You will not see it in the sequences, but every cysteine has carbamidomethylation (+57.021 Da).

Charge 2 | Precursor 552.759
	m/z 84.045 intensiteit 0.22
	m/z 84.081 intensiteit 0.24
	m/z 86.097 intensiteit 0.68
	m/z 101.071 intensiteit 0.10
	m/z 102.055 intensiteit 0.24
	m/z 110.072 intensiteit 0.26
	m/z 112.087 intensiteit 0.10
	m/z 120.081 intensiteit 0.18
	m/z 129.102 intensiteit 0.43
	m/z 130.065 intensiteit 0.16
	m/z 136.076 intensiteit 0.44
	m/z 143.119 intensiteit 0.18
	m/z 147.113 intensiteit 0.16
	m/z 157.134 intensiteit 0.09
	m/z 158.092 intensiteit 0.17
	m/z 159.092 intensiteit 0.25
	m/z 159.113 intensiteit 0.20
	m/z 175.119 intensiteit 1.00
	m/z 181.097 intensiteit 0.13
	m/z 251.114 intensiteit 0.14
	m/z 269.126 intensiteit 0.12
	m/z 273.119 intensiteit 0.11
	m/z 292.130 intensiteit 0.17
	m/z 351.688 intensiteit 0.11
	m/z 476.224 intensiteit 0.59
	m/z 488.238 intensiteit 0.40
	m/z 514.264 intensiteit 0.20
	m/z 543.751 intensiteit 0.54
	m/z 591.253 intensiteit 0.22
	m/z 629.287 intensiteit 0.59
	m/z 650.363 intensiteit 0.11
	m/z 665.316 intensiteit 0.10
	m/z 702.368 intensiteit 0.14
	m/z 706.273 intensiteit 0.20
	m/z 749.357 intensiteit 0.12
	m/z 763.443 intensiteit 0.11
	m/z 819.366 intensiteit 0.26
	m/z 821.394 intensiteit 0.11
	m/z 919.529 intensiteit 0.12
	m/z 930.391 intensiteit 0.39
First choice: ERLDDWDR [confident]
PTMs: none | Theoretical neutral mass: 1103.4996 Da | Intensity explained: 62% | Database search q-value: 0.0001 | Stretches of unproven order: W6-D7
Annotated peaks: y1+ at 175.119, immonium L/I at 86.097, b5+ at 629.287, y3+ at 476.224, precursor-H2O++ at 543.751, y7++ at 488.238, b7+ at 930.391, y6+ at 819.366, immonium W at 159.092, a1+ at 102.055, y4+ at 591.253, immonium E-H2O at 84.045, b4+ at 514.264, y5+ at 706.273, y1-NH3+ at 158.092, b2-NH3+ at 269.126, y2-NH3+ at 273.119, immonium R-NH3 at 112.087

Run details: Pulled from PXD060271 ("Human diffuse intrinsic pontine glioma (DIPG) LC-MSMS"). The sample derives from Homo sapiens. Sample conditions: material: cells; extract: anti-Flag immunoprecipitation. For digestion, trypsin was used. MS/MS on Q Exactive HF, fragmentation by HCD.